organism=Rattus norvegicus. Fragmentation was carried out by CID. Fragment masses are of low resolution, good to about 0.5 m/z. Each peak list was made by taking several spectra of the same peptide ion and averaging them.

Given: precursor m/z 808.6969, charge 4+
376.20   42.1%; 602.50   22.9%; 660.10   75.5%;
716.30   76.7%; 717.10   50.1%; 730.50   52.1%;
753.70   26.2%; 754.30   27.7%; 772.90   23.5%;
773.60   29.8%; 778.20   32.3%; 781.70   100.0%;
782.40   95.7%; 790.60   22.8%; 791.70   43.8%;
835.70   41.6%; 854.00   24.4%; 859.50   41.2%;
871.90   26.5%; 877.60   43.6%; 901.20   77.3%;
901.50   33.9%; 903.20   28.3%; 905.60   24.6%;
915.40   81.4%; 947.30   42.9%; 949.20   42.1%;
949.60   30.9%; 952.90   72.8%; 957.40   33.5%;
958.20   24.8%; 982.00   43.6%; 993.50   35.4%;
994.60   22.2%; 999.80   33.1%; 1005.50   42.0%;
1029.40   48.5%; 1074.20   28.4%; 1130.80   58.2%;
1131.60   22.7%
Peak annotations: 376.20 y4; 602.50 y6; 730.50 y8; 859.50 y9; 835.70 y16++; 901.20 y17++; 957.40 y18++; 993.50 y19++; 660.10 b13++; 782.40 b15++; 903.20 b17++; 1074.20 b20++; 1130.80 b21++; 772.90 b15-H2O++
Putative peptide: VTLLPVSHSEALALMNQNLDLLEGAILSAAK
Confidence: 0.90
Alternatives: none in contention
PTMs: none; Calculated mass: 3230.7584 Da; Backbone bonds with an ion: 11 of 30; Residues the ladder does not order: V1-L12, N16-Q17, N18-D20, G24-A25, S28-K31